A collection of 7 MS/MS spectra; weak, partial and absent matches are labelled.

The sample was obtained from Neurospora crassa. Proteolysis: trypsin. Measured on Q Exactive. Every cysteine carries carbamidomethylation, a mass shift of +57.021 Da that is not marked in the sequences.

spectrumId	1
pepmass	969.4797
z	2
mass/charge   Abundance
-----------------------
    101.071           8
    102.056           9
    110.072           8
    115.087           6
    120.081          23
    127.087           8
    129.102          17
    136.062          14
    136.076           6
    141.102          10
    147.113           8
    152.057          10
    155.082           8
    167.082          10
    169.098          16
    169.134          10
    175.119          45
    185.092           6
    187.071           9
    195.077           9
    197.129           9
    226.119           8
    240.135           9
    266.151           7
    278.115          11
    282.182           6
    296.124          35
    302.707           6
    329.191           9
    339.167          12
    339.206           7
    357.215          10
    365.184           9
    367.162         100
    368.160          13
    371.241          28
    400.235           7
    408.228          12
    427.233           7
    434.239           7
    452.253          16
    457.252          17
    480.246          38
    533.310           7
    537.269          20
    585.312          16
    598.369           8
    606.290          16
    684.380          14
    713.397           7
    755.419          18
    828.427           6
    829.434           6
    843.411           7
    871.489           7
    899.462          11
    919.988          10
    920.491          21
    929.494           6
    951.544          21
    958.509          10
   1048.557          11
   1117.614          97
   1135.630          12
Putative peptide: [-17.0265]-QSPALGS[+79.9663]VPSPVAVQGPGAR, 50% / [-17.0265]-QSPALGSVPS[+79.9663]PVAVQGPGAR, 50%
Taxon: Neurospora crassa
What each peak is (first sequence): 101.071 is Q immonium; 127.087 is int GP-CO; 141.102 is int PA-CO; 155.082 is int GP; 167.082 is int SP-H2O; 169.098 is int PA; 169.134 is int VP-CO; 175.119 is y1; 185.092 is int SP; 197.129 is int VP; 226.119 is int PGA; 278.115 is b3-H2O; 282.182 is int PAL; 296.124 is b3; 339.167 is a4; 339.206 is int PALG; 367.162 is b4; 400.235 is y4; 452.253 is a5; 457.252 is y5; 480.246 is b5; 537.269 is b6; 585.312 is y6; 606.290 is b7-H3PO4; 684.380 is y7; 755.419 is y8; 920.491 is p-H3PO4++; 951.544 is y10; 1117.614 is y12-H2O; 1135.630 is y12

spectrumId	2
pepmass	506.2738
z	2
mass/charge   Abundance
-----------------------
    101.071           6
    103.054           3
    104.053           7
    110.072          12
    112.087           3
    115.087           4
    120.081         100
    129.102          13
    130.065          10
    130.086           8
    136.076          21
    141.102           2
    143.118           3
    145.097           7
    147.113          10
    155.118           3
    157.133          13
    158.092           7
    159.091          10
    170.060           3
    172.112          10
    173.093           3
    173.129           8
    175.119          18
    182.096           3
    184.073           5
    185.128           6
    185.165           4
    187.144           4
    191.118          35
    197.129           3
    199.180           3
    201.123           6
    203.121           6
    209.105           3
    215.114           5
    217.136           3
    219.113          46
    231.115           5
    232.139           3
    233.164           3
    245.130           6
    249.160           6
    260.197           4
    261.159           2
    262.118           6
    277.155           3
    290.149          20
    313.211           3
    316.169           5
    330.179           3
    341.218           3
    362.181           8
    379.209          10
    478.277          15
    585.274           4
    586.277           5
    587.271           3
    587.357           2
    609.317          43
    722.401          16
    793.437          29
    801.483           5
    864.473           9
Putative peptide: FAAIMVFGR, 99%
PTMs: none
Formula: C48H74N12O10S
Taxon: Neurospora crassa
What each peak is: 104.053 is M immonium; 112.087 is R-NH3 immonium; 120.081 is F immonium; 157.133 is int AI-CO; 158.092 is y1-NH3; 175.119 is y1; 185.128 is int AI; 191.118 is a2; 203.121 is int MV-CO; 215.114 is y2-NH3; 217.136 is int IM-CO; 219.113 is b2; 231.115 is int MV; 232.139 is y2; 245.130 is int IM; 290.149 is b3; 316.169 is int AIM; 362.181 is y3-NH3; 379.209 is y3; 478.277 is y4; 609.317 is y5; 722.401 is y6; 793.437 is y7; 864.473 is y8

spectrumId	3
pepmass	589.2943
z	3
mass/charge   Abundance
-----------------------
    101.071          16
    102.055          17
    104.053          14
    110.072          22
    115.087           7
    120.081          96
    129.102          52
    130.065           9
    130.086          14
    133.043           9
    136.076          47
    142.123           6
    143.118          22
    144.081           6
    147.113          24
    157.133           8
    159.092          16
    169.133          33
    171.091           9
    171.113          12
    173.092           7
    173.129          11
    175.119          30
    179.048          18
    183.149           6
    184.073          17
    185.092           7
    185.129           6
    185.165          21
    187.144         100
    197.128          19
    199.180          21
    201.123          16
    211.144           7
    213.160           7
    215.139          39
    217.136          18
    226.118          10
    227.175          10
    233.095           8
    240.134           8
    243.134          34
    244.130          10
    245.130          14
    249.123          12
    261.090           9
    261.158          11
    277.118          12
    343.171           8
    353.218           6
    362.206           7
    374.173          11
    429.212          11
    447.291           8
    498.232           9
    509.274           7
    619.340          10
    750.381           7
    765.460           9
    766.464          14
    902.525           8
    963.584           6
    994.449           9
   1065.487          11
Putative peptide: TIIEMLADEMGDKTAK, 90%
PTMs: none
Formula: C74H128N18O27S2
Taxon: Neurospora crassa
What each peak is: 102.055 is E immonium; 104.053 is M immonium; 129.102 is y1-H2O; 130.086 is y1-NH3; 147.113 is y1; 187.144 is a2; 197.128 is b2-H2O; 201.123 is y2-NH3; 215.139 is b2; 374.173 is int IEM; 447.291 is y4; 619.340 is y6; 750.381 is y7; 994.449 is y9; 1065.487 is y10

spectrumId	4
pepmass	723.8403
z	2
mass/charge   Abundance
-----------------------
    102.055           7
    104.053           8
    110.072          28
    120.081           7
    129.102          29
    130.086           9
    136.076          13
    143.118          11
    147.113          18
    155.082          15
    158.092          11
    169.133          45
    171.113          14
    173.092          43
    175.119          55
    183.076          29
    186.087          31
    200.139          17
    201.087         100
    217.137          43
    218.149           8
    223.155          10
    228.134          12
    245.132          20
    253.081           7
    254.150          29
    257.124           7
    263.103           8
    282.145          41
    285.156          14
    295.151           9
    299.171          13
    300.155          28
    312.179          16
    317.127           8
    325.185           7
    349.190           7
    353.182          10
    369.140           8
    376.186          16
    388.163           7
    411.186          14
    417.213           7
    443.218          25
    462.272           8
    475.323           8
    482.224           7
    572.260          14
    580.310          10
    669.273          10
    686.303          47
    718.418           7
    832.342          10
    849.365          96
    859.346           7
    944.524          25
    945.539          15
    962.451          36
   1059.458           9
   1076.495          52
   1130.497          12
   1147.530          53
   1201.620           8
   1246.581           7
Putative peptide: EAVANLYNEMHR, 99%
PTMs: none
Formula: C61H95N19O20S
Taxon: Neurospora crassa
What each peak is: 102.055 is a1; 104.053 is M immonium; 110.072 is H immonium; 136.076 is Y immonium; 143.118 is int AV-CO; 158.092 is y1-NH3; 171.113 is int AV; 173.092 is a2; 175.119 is y1; 183.076 is b2-H2O; 186.087 is int AN; 200.139 is int NL-CO; 201.087 is b2; 228.134 is int NL; 282.145 is b3-H2O; 285.156 is int VAN; 295.151 is y2-NH3; 299.171 is int ANL; 300.155 is b3; 312.179 is y2; 353.182 is b4-H2O; 443.218 is y3; 572.260 is y4; 580.310 is b6-H2O; 669.273 is y5-NH3; 686.303 is y5; 832.342 is y6-NH3; 849.365 is y6; 962.451 is y7; 1059.458 is y8-NH3; 1076.495 is y8; 1130.497 is y9-NH3; 1147.530 is y9

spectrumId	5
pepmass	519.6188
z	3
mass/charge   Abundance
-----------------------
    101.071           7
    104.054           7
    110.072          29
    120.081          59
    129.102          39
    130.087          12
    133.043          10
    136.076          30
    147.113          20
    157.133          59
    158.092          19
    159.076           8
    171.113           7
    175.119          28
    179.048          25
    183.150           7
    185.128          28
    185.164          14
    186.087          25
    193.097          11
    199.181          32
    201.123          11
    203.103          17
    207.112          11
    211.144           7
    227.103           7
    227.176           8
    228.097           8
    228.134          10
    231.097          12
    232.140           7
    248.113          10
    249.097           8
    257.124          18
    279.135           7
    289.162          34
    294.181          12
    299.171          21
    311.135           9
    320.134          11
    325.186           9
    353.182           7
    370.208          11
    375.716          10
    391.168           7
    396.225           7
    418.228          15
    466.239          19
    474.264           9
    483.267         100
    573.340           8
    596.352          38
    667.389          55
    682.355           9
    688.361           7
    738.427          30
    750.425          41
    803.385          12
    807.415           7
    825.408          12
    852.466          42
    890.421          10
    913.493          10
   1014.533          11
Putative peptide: IIASSATYPHEVIR, 90%
PTMs: none
Formula: C70H113N19O21
Taxon: Neurospora crassa
What each peak is: 110.072 is H immonium; 136.076 is Y immonium; 158.092 is y1-NH3; 175.119 is y1; 199.181 is a2; 227.176 is b2; 375.716 is y6++; 750.425 is y6; 807.415 is b8; 913.493 is y7; 1014.533 is y8

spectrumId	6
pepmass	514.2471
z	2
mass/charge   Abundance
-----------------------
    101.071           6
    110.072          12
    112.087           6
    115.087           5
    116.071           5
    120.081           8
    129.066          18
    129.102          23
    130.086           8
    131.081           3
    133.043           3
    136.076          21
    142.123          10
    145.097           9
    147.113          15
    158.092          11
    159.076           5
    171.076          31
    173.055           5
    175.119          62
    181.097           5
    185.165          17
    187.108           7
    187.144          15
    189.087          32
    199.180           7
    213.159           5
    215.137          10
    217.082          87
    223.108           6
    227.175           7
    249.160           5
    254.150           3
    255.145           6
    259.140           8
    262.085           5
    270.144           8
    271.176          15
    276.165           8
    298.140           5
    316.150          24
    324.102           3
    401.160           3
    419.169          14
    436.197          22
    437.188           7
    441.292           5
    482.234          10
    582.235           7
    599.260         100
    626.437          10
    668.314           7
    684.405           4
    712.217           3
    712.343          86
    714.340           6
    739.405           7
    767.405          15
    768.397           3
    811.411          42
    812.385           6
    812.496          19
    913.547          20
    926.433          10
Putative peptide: TDVLYCTR, 99%
PTMs: only the fixed ones
Formula: C43H70N12O15S
Taxon: Neurospora crassa
What each peak is: 112.087 is R-NH3 immonium; 133.043 is C(cam) immonium; 136.076 is Y immonium; 158.092 is y1-NH3; 175.119 is y1; 185.165 is int VL-CO; 189.087 is a2; 213.159 is int VL; 217.082 is b2; 259.140 is y2-NH3; 262.085 is int CT; 276.165 is y2; 298.140 is b3-H2O; 316.150 is b3; 324.102 is int YC; 419.169 is y3-NH3; 436.197 is y3; 437.188 is int LYC; 582.235 is y4-NH3; 599.260 is y4; 712.343 is y5; 811.411 is y6; 926.433 is y7

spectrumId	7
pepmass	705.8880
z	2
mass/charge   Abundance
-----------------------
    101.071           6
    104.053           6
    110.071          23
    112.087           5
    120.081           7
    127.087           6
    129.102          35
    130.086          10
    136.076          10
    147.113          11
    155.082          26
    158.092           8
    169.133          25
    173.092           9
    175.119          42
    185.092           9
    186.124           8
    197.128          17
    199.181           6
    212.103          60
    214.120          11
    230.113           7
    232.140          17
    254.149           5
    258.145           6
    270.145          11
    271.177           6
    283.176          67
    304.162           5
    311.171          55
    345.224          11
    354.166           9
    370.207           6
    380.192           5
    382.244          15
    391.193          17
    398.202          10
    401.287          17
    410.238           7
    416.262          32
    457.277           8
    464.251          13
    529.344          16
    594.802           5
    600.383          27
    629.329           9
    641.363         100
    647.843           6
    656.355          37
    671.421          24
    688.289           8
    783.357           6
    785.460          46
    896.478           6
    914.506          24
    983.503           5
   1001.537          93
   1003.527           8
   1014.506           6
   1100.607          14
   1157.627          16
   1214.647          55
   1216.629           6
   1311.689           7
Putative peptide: VPGGVSENAAIALGR, 99%
PTMs: none
Formula: C60H103N19O20
Taxon: Neurospora crassa
What each peak is: 112.087 is R-NH3 immonium; 127.087 is int PG-CO; 155.082 is int PG; 158.092 is y1-NH3; 169.133 is a2; 175.119 is y1; 197.128 is b2; 212.103 is int PGG; 214.120 is int GGV; 232.140 is y2; 254.149 is b3; 283.176 is a4; 311.171 is b4; 345.224 is y3; 370.207 is int NAAI; 382.244 is a5; 398.202 is int PGGVS; 410.238 is b5; 416.262 is y4; 529.344 is y5; 600.383 is y6; 647.843 is y14-NH3++; 656.355 is y14++; 671.421 is y7; 785.460 is y8; 914.506 is y9; 1001.537 is y10; 1100.607 is y11; 1157.627 is y12; 1214.647 is y13; 1311.689 is y14